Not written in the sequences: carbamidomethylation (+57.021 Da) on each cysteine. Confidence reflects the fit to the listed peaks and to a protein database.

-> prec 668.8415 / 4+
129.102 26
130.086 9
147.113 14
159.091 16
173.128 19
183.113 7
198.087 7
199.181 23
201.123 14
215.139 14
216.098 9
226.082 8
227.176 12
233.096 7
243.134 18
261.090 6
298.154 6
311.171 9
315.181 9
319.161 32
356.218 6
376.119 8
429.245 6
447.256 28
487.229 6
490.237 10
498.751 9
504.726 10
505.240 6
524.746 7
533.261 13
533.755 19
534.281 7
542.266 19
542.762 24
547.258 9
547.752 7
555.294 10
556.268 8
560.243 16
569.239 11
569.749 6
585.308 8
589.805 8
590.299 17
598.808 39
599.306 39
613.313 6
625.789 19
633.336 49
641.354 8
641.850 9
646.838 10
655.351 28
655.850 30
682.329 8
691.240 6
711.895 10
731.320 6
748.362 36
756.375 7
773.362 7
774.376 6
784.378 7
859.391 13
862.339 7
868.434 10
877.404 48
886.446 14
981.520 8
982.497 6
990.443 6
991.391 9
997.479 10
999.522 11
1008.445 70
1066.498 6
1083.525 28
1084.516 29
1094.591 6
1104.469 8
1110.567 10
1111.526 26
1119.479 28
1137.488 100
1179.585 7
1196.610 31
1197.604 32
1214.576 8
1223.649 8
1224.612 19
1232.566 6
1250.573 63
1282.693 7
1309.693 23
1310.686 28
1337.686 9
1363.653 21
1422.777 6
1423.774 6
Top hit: ISQLT(-18.01)RMGPTELLIEMEDWKGDK, probability 40%; ISQLTRMGPT(-18.01)ELLIEMEDWKGDK, probability 40%; ISQLTRMGPTE(-18.01)LLIEMEDWKGDK, probability 10%
Same sequence; the site is what is uncertain.
Taxon: Homo sapiens
Observed mass: 2671.337 Da
What each peak is (best match):
  129.10 y(1)-H2O
  130.09 y(1)-NH3
  147.11 y(1)
  159.09 imm(W)
  173.13 a(2)
  183.11 b(2)-H2O
  198.09 int(SQ-H2O)
  199.18 int(LL-CO)
  201.12 b(2)
  215.14 int(EL-CO)
  216.10 int(SQ)
  227.18 int(LL)
  233.10 int(EM-CO)
  243.13 int(EL)
  261.09 int(EM)
  311.17 b(3)-H2O
  315.18 int(WK)
  319.16 y(3)
  356.22 int(ELL)
  376.12 int(MED)
  429.25 y(4)-H2O
  447.26 y(4)
  487.23 int(DWKG)
  504.73 y(8)++
  560.24 y(9)-H2O++
  589.81 b(11)-H2O++
  590.30 b(11)-NH3++
  598.81 b(11)++
  599.31 b(11)++ isotope
  625.79 y(10)++
  633.34 y(5)
  646.84 b(12)-NH3++
  655.35 b(12)++
  655.85 b(12)++ isotope
  682.33 y(11)++
  711.90 b(13)++
  748.36 y(6)
  859.39 y(7)-H2O
  877.40 y(7)
  990.44 y(8)-H2O
  1008.45 y(8)
  1119.48 y(9)-H2O
  1137.49 y(9)
  1179.59 b(11)-NH3
  1196.61 b(11)
  1197.60 b(21)-NH3++
  1232.57 y(10)-H2O
  1250.57 y(10)
  1309.69 b(12)
  1310.69 b(12) isotope
  1363.65 y(11)
  1422.78 b(13)
  1423.77 b(13) isotope

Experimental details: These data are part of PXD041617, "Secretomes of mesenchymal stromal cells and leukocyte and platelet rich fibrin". Source species: Homo sapiens. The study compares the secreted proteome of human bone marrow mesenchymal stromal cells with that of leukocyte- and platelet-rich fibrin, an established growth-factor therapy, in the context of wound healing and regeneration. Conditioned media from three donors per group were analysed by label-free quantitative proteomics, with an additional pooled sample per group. Proteins were proteolysed with trypsin. Acquisition: HCD on LTQ Orbitrap Elite.